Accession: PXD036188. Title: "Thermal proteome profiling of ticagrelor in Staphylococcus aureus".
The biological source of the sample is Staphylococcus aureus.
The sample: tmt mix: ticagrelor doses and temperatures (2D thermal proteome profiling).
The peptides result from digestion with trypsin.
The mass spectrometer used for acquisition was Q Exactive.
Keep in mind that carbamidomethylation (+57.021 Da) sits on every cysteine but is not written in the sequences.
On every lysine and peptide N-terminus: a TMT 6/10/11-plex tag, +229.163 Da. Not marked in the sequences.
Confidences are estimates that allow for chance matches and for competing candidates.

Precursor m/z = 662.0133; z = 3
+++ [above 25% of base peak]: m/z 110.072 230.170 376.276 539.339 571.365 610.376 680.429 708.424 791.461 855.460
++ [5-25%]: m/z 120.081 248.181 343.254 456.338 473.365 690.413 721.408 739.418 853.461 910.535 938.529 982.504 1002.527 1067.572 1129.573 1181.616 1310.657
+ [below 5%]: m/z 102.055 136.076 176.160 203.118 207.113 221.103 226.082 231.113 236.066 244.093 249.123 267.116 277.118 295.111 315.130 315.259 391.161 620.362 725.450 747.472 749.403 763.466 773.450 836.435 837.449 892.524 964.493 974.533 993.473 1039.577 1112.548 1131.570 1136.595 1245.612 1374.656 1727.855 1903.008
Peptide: LLDHM[Oxidation]FENEAYK (confidence 99%)
Modified residues: oxidation on M5; Precursor mass error: +0.2 ppm; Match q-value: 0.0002
Annotation: 102.055 (Imm-E), 110.072 (Imm-H), 120.081 (Imm-F), 136.076 (Imm-Y), 226.082 (internal-EN-H2O), 230.170 (intact tag), 244.093 (internal-EN), 249.123 (internal-FE-CO), 267.116 (internal-M[Oxidation]F-CO), 277.118 (internal-FE), 295.111 (internal-M[Oxidation]F), 315.130 (internal-NEA), 315.259 (a1), 343.254 (b1), 376.276 (y1), 391.161 (internal-FEN), 456.338 (b2), 539.339 (y2), 571.365 (b3), 610.376 (y3), 680.429 (a4), 690.413 (b4-H2O), 708.424 (b4), 721.408 (y4-H2O), 739.418 (y4), 791.461 (b5-CH4SO), 836.435 (y5-NH3), 837.449 (b5-H2O), 853.461 (y5), 855.460 (b5), 938.529 (b6-CH4SO), 964.493 (y6-H2O), 974.533 (a6), 982.504 (y6), 1002.527 (b6), 1067.572 (b7-CH4SO), 1112.548 (y7-NH3), 1129.573 (y7), 1131.570 (b7), 1181.616 (b8-CH4SO), 1245.612 (b8), 1310.657 (b9-CH4SO), 1374.656 (b9)